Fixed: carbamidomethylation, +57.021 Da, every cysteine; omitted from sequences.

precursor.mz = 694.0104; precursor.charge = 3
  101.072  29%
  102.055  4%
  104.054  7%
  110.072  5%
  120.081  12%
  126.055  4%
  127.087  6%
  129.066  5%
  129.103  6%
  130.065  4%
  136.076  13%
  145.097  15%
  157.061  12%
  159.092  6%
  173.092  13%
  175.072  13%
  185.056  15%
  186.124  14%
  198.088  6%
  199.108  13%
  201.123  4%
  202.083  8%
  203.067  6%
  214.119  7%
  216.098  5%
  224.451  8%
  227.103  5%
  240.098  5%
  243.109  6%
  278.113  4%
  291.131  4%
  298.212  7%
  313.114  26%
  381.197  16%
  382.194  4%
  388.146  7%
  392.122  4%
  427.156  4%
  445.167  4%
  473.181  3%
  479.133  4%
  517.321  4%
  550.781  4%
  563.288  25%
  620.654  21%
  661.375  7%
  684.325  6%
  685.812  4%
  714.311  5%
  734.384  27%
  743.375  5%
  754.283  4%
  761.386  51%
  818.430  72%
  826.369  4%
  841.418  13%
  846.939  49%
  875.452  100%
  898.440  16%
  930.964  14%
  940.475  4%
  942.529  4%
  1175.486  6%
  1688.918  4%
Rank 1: N[+0.9840]SQGGPAPREPNLPTPMTSK - 0.80; else NSQ[+0.9840]GGPAPREPNLPTPMTSK - 0.05
Protein's organism: Homo sapiens | Neutral mass: 2079.009 Da
Fragment ions (top candidate):
  101.072  29% (imm Q)
  102.055  4% (imm E)
  104.054  7% (imm M)
  110.072  5% (none)
  120.081  12% (none)
  126.055  4% (none)
  127.087  6% (none)
  129.066  5% (none)
  129.103  6% (y_1-H2O+)
  130.065  4% (none)
  136.076  13% (none)
  145.097  15% (none)
  157.061  12% (none)
  159.092  6% (y_3-H2O++)
  173.092  13% (none)
  175.072  13% (a_2+)
  185.056  15% (b_2-H2O+)
  186.124  14% (none)
  198.088  6% (int(SQ-H2O))
  199.108  13% (int(PT))
  201.123  4% (none)
  202.083  8% (none)
  203.067  6% (b_2+)
  214.119  7% (none)
  216.098  5% (int(SQ))
  224.451  8% (none)
  227.103  5% (int(EP))
  240.098  5% (none)
  243.109  6% (int(QGG))
  278.113  4% (none)
  291.131  4% (none)
  298.212  7% (none)
  313.114  26% (b_3-H2O+)
  381.197  16% (y_7++)
  382.194  4% (none)
  388.146  7% (b_4+)
  392.122  4% (none)
  427.156  4% (b_5-H2O+)
  445.167  4% (b_5+)
  473.181  3% (none)
  479.133  4% (none)
  517.321  4% (none)
  550.781  4% (none)
  563.288  25% (y_5+)
  620.654  21% (none)
  661.375  7% (none)
  684.325  6% (none)
  685.812  4% (none)
  714.311  5% (none)
  734.384  27% (y_13++)
  743.375  5% (y_7-H2O+)
  754.283  4% (none)
  761.386  51% (y_7+)
  818.430  72% (y_15++)
  826.369  4% (none)
  841.418  13% (none)
  846.939  49% (y_16++)
  875.452  100% (y_17++)
  898.440  16% (none)
  930.964  14% (y_18-NH3++)
  940.475  4% (none)
  942.529  4% (none)
  1175.486  6% (none)
  1688.918  4% (none)

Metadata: Species of origin: Homo sapiens. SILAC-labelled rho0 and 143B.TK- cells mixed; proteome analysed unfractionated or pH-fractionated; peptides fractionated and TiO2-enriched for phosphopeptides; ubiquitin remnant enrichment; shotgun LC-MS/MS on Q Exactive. Sample details: material: cells; strain: 143B.TK- and its rho0 derivative (mixed); method: SILAC labelling, Q Exactive; silac mix: rho0 cells versus parental 143B.TK- cells. Peptides were produced with trypsin as the protease. The technique used to fragment the peptides was HCD.